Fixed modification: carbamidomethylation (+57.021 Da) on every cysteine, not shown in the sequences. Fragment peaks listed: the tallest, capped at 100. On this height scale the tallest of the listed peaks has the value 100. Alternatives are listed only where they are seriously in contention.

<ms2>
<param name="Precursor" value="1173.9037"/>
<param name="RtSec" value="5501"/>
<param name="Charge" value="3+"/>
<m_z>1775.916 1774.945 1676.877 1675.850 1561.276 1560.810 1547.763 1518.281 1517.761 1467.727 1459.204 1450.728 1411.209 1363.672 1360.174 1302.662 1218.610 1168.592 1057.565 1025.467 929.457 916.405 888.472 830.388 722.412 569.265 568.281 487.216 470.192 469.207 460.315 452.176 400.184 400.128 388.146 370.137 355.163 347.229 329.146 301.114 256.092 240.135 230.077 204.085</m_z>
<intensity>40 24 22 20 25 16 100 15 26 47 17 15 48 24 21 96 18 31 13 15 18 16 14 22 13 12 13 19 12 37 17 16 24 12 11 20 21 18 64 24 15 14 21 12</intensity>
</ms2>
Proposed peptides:
1. VNDASVNTDPATSASTVDVKPSPSAAEADFDIVTK (prob. 90%)
Elemental formula: C149H239N39O59; Calculated mass: 3518.6900 Da; Precursor error: -0.2 ppm; Intensity explained: 56%; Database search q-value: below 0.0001; From protein: Tax1-binding protein 1 (TAX1BP1, Q86VP1); Protein positions: 487-521; Neutral mass: 3518.689 Da; Stretches of unproven order: V1-D3, N7-T8, P10-A11, T12-V19, P21-S22, P23-D29, F30-D31, V33-K35
What each peak is:
| m/z | ion |
|---|---|
| 1547.763 | y15 |
| 1302.662 | y26^2 |
| 329.146 | b3 |
| 1467.727 | y29^2 |
| 469.207 | b5-H2O |
| 301.114 | internal-NDA |
| 1363.672 | y13 |
| 400.184 | b4 |
| 230.077 | internal-ND |
| 1360.174 | y27^2 |
| 1675.850 | y16 |
| 487.216 | b5 |
| 347.229 | y3 |
| 1218.610 | y24^2 |
| 1459.204 | y29-NH3^2 |
| 460.315 | y4 |
| 916.405 | b9 |
| 722.412 | y6 |
| 470.192 | b5-NH3 |
| 388.146 | internal-NDAS |

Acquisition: The sample comes from Homo sapiens. Recorded for this sample: material: retinal pigment epithelium, organelle-enriched fraction; clinical group: early AMD (Minnesota Grading System stage 2). Protease: trypsin. Acquired on Orbitrap Fusion Lumos.